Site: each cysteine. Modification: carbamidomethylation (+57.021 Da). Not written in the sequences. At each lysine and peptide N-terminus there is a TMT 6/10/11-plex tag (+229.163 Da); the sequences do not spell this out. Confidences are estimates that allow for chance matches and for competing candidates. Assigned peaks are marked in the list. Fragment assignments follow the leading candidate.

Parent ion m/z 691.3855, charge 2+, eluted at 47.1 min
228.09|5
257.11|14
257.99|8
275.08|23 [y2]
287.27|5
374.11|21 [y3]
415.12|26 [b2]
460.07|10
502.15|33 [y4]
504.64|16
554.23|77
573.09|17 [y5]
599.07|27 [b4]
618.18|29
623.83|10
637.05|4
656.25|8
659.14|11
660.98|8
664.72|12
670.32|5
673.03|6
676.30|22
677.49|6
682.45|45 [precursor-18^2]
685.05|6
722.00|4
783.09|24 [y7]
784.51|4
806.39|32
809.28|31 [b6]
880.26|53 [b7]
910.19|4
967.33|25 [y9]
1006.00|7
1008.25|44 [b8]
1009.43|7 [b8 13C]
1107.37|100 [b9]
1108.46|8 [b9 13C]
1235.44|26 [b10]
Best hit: GQPSPLAQVQQ [firm, 99%]
Calculated mass: 1380.7564 Da
Cleavages seen: 7 of 10
Protein match: Mitogen-activated protein kinase 8 (Mapk8, Q91Y86)
Taxon: Mus musculus

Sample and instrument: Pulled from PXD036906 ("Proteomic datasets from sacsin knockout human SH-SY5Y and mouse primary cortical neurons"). The biological source of the sample is Mus musculus. The digest was prepared with trypsin. Fragmentation = CID. Expect fragment mass errors of up to 0.5 m/z.